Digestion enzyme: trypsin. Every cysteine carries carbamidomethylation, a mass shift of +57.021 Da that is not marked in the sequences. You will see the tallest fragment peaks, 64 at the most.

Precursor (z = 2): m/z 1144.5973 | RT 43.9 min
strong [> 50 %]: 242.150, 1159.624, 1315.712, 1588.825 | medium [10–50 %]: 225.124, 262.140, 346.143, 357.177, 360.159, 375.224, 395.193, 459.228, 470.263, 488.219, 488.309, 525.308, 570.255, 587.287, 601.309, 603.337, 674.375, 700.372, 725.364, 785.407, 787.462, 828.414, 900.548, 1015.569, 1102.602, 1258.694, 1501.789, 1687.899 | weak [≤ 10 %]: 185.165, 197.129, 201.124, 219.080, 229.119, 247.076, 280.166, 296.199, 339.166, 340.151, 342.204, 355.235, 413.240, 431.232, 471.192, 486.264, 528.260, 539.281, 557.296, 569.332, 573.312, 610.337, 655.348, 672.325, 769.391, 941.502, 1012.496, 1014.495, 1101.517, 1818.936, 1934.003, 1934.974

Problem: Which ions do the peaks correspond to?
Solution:
m/z 262.140: y2
m/z 375.224: y3
m/z 488.309: y4
m/z 603.337: y5
m/z 674.375: y6
m/z 787.462: y7
m/z 900.548: y8
m/z 1015.569: y9
m/z 1102.602: y10
m/z 1159.624: y11
m/z 1258.694: y12
m/z 1315.712: y13
m/z 1501.789: y14
m/z 1588.825: y15
m/z 1687.899: y16
m/z 1818.936: y17
m/z 242.150: b2
m/z 355.235: b3
m/z 470.263: b4
m/z 601.309: b5
m/z 700.372: b6
m/z 225.124: b2-NH3
m/z 769.391: b7-H2O
m/z 1012.496: b9-H2O
m/z 573.312: a5
m/z 201.124: int(LD-CO)
m/z 219.080: int(DM-CO)
m/z 229.119: int(LD)
m/z 247.076: int(DM)
m/z 342.204: int(DLL)
m/z 346.143: int(DMV)
m/z 357.177: int(QLD)
m/z 360.159: int(LDM)
m/z 413.240: int(DLLA)
m/z 459.228: int(LDMV)
m/z 488.219: int(QLDM)

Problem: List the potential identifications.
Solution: IQLDMVSWGVGSDLLADIIDK [99%]

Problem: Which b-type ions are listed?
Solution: b2, b3, b4, b5 and b6.

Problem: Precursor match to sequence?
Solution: Computed m/z 1144.5958, giving +1.3 ppm error.

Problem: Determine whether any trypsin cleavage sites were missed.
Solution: Zero missed sites.